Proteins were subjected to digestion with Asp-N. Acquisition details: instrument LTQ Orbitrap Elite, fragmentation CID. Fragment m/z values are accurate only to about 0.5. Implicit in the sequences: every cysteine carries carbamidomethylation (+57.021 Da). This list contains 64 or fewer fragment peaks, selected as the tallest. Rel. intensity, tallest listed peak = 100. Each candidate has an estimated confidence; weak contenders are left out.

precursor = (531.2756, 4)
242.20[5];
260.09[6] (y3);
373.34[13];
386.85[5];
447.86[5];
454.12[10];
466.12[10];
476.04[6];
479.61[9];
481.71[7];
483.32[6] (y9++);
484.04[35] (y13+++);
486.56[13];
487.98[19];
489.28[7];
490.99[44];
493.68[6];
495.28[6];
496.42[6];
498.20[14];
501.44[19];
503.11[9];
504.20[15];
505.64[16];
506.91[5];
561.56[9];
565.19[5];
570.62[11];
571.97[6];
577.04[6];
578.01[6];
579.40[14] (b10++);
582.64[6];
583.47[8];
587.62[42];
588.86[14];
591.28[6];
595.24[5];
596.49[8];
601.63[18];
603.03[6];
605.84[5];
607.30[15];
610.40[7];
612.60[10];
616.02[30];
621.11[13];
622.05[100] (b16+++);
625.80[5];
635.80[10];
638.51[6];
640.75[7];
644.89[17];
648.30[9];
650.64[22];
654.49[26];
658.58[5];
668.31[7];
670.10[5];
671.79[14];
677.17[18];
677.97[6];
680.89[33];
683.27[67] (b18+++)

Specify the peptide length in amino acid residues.
Peptide length = 19 residues.

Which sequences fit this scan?
DGQKPFLKKDSDFKEVPSG
ID confidence: confident
Close rivals: -

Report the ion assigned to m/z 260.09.
The peak at m/z 260.09 is the ion y3, which here means the last 3 residues (PSG), charge 1+.

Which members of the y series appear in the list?
y3, y9 and y13.